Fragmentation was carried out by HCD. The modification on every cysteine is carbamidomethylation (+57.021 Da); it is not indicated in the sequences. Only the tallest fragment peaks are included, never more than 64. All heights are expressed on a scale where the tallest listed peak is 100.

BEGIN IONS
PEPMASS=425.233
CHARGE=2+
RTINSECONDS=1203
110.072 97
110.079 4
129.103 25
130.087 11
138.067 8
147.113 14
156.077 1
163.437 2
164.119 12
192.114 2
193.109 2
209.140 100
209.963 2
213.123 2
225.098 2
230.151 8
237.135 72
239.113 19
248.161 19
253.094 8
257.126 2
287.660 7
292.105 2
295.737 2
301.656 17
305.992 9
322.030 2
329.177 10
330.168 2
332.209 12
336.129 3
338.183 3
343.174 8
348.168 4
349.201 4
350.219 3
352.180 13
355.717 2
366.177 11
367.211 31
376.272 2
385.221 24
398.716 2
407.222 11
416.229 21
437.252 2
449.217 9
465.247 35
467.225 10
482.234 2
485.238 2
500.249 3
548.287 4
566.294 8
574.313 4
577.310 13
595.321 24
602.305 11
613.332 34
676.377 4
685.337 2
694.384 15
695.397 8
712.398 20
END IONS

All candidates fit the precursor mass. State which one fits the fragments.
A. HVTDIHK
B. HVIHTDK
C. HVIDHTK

HVIDHTK, choice C.

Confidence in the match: 99%
Matched peaks:
m/z 209.140: a_2
m/z 110.072: immonium H
m/z 237.135: b_2
m/z 465.247: b_4
m/z 613.332: y_5
m/z 367.211: y_3-H2O
m/z 129.103: y_1-H2O
m/z 595.321: y_5-H2O
m/z 385.221: y_3
m/z 416.229: precursor-H2O++
m/z 712.398: y_6
m/z 248.161: y_2
m/z 239.113: internal HT
m/z 301.656: b_5++
m/z 694.384: y_6-H2O
m/z 147.113: y_1
m/z 352.180: b_6++
m/z 332.209: b_3-H2O
m/z 366.177: internal IDH
m/z 130.087: y_1-NH3
m/z 602.305: b_5
m/z 467.225: internal IDHT
m/z 343.174: b_6-H2O++
m/z 253.094: internal DH
m/z 230.151: y_2-H2O
m/z 574.313: a_5
m/z 500.249: y_4
m/z 350.219: b_3
m/z 482.234: y_4-H2O
m/z 225.098: internal DH-CO
m/z 437.252: a_4
m/z 685.337: b_6-H2O